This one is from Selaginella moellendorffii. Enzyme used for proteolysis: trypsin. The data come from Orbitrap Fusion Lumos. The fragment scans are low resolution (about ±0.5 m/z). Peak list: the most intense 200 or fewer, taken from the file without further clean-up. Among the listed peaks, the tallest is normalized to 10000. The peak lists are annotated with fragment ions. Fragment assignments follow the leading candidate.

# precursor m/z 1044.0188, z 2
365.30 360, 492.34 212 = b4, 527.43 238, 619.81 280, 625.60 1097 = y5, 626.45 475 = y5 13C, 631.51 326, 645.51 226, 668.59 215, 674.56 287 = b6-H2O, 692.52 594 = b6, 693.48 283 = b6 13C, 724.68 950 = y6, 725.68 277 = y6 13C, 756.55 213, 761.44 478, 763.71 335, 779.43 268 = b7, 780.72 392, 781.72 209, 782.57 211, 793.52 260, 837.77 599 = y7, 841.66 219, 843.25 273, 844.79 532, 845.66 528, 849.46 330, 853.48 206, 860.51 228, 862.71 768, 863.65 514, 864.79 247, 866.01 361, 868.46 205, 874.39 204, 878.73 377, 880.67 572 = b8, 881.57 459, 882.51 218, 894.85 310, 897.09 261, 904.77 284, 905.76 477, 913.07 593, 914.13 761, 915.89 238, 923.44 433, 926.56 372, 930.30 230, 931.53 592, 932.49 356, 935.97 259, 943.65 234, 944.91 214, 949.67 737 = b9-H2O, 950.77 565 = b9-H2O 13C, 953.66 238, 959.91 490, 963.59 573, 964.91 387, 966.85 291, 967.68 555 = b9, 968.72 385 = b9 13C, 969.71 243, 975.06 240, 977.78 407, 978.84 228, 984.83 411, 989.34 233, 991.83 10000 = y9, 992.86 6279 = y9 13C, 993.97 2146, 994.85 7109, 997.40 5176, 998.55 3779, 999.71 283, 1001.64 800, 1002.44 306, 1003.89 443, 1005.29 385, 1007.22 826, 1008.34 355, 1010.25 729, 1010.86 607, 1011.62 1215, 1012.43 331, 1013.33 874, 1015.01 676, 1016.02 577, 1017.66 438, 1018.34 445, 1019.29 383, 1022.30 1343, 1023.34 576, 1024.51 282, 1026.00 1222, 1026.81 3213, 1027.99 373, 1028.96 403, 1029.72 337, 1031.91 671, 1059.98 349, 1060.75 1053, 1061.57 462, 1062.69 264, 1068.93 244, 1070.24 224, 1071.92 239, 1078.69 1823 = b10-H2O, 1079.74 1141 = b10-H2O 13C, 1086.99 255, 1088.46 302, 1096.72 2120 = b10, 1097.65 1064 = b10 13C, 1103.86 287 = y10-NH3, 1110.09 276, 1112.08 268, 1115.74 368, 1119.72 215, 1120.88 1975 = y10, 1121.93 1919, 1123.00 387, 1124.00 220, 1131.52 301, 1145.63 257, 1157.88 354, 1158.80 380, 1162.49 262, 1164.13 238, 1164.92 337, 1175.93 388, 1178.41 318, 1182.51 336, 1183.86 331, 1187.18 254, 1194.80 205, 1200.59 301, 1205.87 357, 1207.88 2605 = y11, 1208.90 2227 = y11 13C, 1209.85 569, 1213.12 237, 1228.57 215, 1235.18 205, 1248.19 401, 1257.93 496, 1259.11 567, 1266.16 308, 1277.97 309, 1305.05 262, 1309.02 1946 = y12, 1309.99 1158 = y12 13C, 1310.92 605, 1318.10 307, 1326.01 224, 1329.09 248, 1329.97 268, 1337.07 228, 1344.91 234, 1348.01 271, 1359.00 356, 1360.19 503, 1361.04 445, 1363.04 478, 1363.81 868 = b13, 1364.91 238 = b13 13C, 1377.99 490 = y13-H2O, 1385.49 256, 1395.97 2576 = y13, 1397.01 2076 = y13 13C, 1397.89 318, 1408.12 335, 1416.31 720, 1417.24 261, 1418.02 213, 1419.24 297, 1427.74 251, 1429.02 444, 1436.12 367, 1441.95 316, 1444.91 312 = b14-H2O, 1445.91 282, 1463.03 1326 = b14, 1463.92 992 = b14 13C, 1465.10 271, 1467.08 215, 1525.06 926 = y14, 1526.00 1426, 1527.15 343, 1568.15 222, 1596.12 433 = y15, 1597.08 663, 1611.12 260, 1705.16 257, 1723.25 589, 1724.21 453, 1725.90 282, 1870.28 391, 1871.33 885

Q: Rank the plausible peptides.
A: DQTFAESTSEPGLVFLFAK (confidence 0.99)

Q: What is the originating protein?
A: Peptidase A1 domain-containing protein (SELMODRAFT_438819, D8QZN0), residues 171 to 189; number of other genes with the same peptide: 2.

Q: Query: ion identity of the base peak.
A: m/z 991.83 is identified as y9, representing the last 9 residues (PGLVFLFAK), charge 1+.

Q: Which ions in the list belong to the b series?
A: b4, b6, b7, b8, b9, b10, b13 and b14.

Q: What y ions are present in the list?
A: y5, y6, y7, y9, y10, y11, y12, y13, y14 and y15.